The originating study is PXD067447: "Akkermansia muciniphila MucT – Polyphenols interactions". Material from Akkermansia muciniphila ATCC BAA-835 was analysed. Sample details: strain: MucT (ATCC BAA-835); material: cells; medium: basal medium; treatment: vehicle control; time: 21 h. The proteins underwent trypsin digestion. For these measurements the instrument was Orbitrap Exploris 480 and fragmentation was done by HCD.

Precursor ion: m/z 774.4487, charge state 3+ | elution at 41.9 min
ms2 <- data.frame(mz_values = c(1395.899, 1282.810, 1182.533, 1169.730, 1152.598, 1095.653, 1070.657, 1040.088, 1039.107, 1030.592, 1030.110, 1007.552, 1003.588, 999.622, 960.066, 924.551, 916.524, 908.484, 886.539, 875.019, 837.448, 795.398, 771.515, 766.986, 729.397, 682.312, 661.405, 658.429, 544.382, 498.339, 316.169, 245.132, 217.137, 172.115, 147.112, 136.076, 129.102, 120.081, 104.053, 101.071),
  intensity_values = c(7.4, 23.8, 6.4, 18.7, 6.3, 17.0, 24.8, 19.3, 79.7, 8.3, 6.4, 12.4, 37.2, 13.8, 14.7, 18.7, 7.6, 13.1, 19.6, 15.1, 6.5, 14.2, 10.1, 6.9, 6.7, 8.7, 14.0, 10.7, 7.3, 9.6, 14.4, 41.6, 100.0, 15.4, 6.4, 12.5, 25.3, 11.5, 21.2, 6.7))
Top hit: MLASAVSEHILVALDINGKIVK [99%]
Formula: C104H181N27O30S
Calculated mass: 2320.3188 Da
Source protein: Large ribosomal subunit protein bL25 (rplY, B2UL21)
Location: 52-73
Protein's organism: Akkermansia muciniphila
Peak assignments: 104.05 -> imm. M, 129.10 -> y1-H2O, 147.11 -> y1, 217.14 -> a2, 245.13 -> b2, 316.17 -> b3, 544.38 -> y5, 658.43 -> y6, 766.99 -> y14²⁺, 771.52 -> y7, 875.02 -> y16²⁺, 886.54 -> y8, 924.55 -> y17²⁺, 960.07 -> y18²⁺, 999.62 -> y9, 1003.59 -> y19²⁺, 1030.11 -> y20-H2O²⁺, 1030.59 -> y20-NH3²⁺, 1039.11 -> y20²⁺, 1070.66 -> y10, 1095.65 -> y21²⁺, 1152.60 -> b11, 1169.73 -> y11, 1282.81 -> y12, 1395.90 -> y13